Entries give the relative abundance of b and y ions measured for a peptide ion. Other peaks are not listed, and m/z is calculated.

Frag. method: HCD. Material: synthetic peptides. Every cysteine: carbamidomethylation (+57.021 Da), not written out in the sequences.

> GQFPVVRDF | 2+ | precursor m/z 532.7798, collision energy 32
186.087 519 b2
333.156 60 b3
366.706 290 y6 2+
437.214 60 y3
440.240 60 y7 2+
536.283 130 y4
635.351 150 y5
732.404 999 y6
879.472 320 y7

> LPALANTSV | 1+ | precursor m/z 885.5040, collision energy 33
205.118 20 y2
211.144 190 b2
282.181 999 b3
306.166 20 y3
395.265 220 b4
420.209 10 y4
466.302 180 b5
580.345 110 b6
604.330 20 y6
681.393 50 b7
768.425 20 b8
772.420 60 y8

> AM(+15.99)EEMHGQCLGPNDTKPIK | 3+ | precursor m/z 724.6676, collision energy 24
147.113 176 y1
219.080 294 b2
348.122 118 b3
357.250 294 y3
456.761 764 y8 2+
465.676 118 b8 2+
477.165 59 b4
485.272 588 y9 2+
541.814 118 y10 2+
545.691 470 b9 2+
586.392 235 y5
602.233 176 b10 2+
621.829 118 y11 2+
630.744 176 b11 2+
701.419 59 y6
714.369 118 y13 2+
745.264 59 b6
782.899 353 y14 2+
793.805 59 b14 2+
815.462 59 y7
848.419 176 y15 2+
912.515 646 y8
912.940 235 y16 2+
930.344 118 b8
969.536 881 y9
977.461 999 y17 2+
1013.445 176 b18 2+
1082.620 118 y10
1090.375 176 b9
1203.459 294 b10
1260.481 235 b11

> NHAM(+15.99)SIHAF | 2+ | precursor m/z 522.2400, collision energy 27
166.086 60 y1
237.123 140 y2
252.109 529 b2
323.146 120 b3
374.182 210 y3
404.182 999 b7 2+
439.701 509 b8 2+
465.219 230 y8 2+
487.266 10 y4
557.214 40 b5
574.298 40 y5
670.298 170 b6
721.334 130 y6
792.371 490 y7
807.357 90 b7
878.394 10 b8

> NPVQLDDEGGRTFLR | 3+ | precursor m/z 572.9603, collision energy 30
175.119 60 y1
212.103 100 b2
311.171 150 b3
403.735 80 y7 2+
439.230 30 b4
468.257 210 y8 2+
525.770 160 y9 2+
583.283 440 y10 2+
639.826 569 y11 2+
703.855 999 y12 2+
753.389 400 y13 2+
801.915 60 y14 2+

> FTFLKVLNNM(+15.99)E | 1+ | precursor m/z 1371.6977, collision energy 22
396.192 60 b3
509.276 140 b4
636.266 60 y5
637.371 190 b5
735.334 190 y6
736.439 999 b6
849.523 759 b7
863.429 190 y7
963.566 420 b8
976.513 110 y8
1077.609 230 b9
1123.582 100 y9
1224.629 220 y10

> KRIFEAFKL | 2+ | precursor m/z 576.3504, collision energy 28
132.102 30 y1
260.197 250 y2
285.203 20 b2
373.221 40 b6 2+
407.265 30 y3
446.756 60 b7 2+
478.302 30 y4
510.803 539 b8 2+
545.356 30 b4
674.398 130 b5
745.436 270 b6
867.497 20 y7
892.504 999 b7
1020.599 30 b8

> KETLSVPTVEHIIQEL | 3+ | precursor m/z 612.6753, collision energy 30
132.102 999 y1
258.145 96 b2
261.145 156 y2
359.193 36 b3
378.219 24 b7 2+
389.203 120 y3
472.277 96 b4
502.287 24 y4
541.298 169 y9 2+
559.309 253 b5
589.824 108 y10 2+
611.327 975 b11 2+
658.377 782 b6
667.869 770 b12 2+
724.411 602 b13 2+
788.441 759 b14 2+
852.962 686 b15 2+
854.462 132 y15 2+
856.477 60 b8
955.546 60 b9
1081.589 24 y9
1084.589 108 b10
1178.642 24 y10
1221.647 24 b11

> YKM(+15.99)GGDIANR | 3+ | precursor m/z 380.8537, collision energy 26
175.119 100 y1
180.603 20 y3 2+
237.145 30 y4 2+
289.162 220 y2
292.166 60 b2
334.639 130 b6 2+
360.199 999 y3
439.201 20 b3
473.283 170 y4
489.245 160 y9 2+
553.244 30 b5
588.310 60 y5
668.271 300 b6
702.353 30 y7
781.355 20 b7
849.388 20 y8

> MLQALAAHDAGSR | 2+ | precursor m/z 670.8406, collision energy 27
175.119 140 y1
245.132 140 b2
373.190 390 b3
390.210 290 y4
444.228 430 b4
484.749 110 y10 2+
505.237 220 y5
540.269 310 b11 2+
548.778 639 y11 2+
557.312 130 b5
605.320 320 y12 2+
628.349 160 b6
642.295 360 y6
699.386 80 b7
713.333 569 y7
784.370 999 y8
836.445 120 b8
897.454 659 y9
951.472 120 b9
968.491 659 y10
1096.549 220 y11

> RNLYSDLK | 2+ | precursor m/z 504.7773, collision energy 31
147.113 250 y1
260.197 400 y2
384.235 50 b3
462.256 20 y4
547.299 40 b4
634.331 40 b5
749.358 999 b6
862.442 120 b7

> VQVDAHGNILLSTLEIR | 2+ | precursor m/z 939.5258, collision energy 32
175.119 240 y1
228.134 500 b2
288.203 330 y2
417.246 60 y3
442.230 80 b4
513.267 50 b5
631.377 70 y5
650.326 230 b6
683.396 350 y12 2+
707.347 150 b7
718.409 400 y6
718.915 240 y13 2+
776.428 90 y14 2+
821.390 80 b8
825.962 240 y15 2+
831.493 290 y7
889.992 80 y16 2+
934.474 170 b9
944.578 480 y8
1047.558 90 b10
1057.662 190 y9
1160.642 80 b11
1171.704 210 y10
1228.726 999 y11
1365.785 320 y12
1551.849 80 y14

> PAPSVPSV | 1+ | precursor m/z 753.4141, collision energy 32
169.097 260 b2
205.118 40 y2
266.150 999 b3
302.171 989 y3
353.182 360 b4
401.239 100 y4
452.250 350 b5
488.271 10 y5
549.303 40 b6
585.324 290 y6
636.335 20 b7
656.361 20 y7

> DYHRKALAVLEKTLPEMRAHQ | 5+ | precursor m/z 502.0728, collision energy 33
147.076 599 y1
279.098 30 b2
284.135 40 y2
286.632 20 b4 2+
290.141 20 y7 3+
321.661 500 y5 2+
350.680 90 b5 2+
355.172 20 y3
386.198 110 b6 2+
404.217 80 y10 3+
416.156 60 b3
434.708 999 y7 2+
442.741 120 b7 2+
447.231 10 y11 3+
478.259 310 b8 2+
484.926 30 y12 3+
491.250 150 y8 2+
509.288 80 b13 3+
511.274 30 y4
517.949 20 y13 3+
527.793 519 b9 2+
541.628 40 y14 3+
541.774 140 y9 2+
546.982 60 b14 3+
572.258 20 b4
579.322 60 y15 3+
584.335 290 b10 2+
605.822 130 y10 2+
622.348 30 b16 3+
642.314 50 y5
648.857 140 b11 2+
670.343 60 y11 2+
700.353 20 b5
712.904 60 b12 2+
726.885 30 y12 2+
763.428 20 b13 2+
771.357 50 y6
819.970 20 b14 2+
868.409 240 y7
955.511 20 b8
981.493 20 y8
1054.579 20 b9
1082.541 20 y9